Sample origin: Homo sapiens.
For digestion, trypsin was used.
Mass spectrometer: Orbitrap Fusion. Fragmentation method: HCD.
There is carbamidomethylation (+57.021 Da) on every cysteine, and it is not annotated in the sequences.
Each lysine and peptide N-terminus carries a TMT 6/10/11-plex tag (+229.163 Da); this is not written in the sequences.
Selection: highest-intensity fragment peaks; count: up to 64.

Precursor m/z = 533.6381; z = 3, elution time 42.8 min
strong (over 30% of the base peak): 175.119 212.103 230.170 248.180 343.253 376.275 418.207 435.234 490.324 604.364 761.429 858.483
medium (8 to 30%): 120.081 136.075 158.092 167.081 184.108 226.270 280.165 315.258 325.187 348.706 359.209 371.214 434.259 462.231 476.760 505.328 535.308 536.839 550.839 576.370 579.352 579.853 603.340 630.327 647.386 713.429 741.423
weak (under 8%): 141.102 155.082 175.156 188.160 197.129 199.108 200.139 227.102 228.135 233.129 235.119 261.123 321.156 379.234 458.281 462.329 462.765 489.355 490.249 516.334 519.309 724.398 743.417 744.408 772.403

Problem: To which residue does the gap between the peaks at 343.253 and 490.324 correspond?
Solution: The spacing comes out at 147.071. That corresponds to phenylalanine (F), residue mass 147.068.

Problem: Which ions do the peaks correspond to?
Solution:
  175.12 y1 +R
  435.23 y3 +PY
  647.39 y5 +IV
  761.43 y6 +N
  858.48 y7 +P
  343.25 b1 +L
  490.32 b2 +F
  604.36 b3 +N
  741.42 b4 +H
  371.21 b4 2+
  476.76 b6 2+ +PN
  158.09 y1-NH3
  321.16 y2-NH3
  418.21 y3-NH3
  744.41 y6-NH3
  724.40 b4-NH3
  315.26 a1
  462.33 a2
  576.37 a3
  713.43 a4
  184.11 internal PN-CO
  197.13 internal VP
  200.14 internal NI-CO
  212.10 internal PN
  228.14 internal NI
  233.13 internal PY-CO
  235.12 internal HP
  261.12 internal PY
  325.19 internal PNI
  120.08 Imm-F
  136.08 Imm-Y
  230.17 cleaved tag

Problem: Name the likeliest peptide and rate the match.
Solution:
1) LFNHPNIVPYR [0.99]